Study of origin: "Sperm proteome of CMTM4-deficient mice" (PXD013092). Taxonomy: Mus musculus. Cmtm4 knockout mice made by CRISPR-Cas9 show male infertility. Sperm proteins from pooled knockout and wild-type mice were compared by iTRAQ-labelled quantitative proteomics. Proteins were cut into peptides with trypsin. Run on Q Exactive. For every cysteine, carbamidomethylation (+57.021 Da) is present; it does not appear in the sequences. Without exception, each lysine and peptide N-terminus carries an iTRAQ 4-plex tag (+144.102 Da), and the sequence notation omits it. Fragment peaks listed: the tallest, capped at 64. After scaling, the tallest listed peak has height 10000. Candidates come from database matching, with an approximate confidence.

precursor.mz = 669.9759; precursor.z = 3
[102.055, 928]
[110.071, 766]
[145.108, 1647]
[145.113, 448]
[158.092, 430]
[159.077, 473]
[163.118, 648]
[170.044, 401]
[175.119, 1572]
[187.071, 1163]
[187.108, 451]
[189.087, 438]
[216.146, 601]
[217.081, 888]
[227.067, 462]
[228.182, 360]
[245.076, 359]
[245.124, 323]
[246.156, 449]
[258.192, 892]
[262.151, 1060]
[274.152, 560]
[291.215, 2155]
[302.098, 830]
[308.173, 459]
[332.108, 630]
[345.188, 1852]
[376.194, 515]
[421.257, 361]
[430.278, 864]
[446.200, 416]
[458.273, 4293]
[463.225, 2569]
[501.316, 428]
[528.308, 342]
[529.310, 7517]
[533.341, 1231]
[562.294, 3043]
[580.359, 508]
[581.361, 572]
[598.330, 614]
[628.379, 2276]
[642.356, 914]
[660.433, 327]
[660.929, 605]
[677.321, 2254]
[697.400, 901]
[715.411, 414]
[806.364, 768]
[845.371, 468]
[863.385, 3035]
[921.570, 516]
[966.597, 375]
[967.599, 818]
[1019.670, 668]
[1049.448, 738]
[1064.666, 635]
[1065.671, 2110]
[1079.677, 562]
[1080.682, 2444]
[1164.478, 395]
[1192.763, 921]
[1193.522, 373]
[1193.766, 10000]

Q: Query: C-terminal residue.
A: The residue is arginine (R).

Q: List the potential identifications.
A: AELAVSEDGEGEDVSNSR
How sure: secure, 99%

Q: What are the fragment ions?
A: 102.055 -> E immonium; 145.108 -> whole tag; 158.092 -> y1-NH3; 159.077 -> internal GE-CO; 175.119 -> y1; 187.071 -> internal GE; 187.108 -> internal VS; 189.087 -> internal SE-CO; 216.146 -> b1; 217.081 -> internal SE; 227.067 -> internal ED-H2O; 245.076 -> internal ED; 245.124 -> y2-NH3; 262.151 -> y2; 302.098 -> internal EDG; 332.108 -> internal SED; 345.188 -> b2; 376.194 -> y3; 430.278 -> a3; 446.200 -> y4-NH3; 458.273 -> b3; 463.225 -> y4; 501.316 -> a4; 529.310 -> b4; 562.294 -> y5; 628.379 -> b5; 677.321 -> y6; 697.400 -> b6-H2O; 715.411 -> b6; 806.364 -> y7; 845.371 -> y8-H2O; 863.385 -> y8; 1049.448 -> y10; 1164.478 -> y11

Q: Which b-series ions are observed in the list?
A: b1, b2, b3, b4, b5 and b6.

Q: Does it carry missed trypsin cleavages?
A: Missed sites: 0.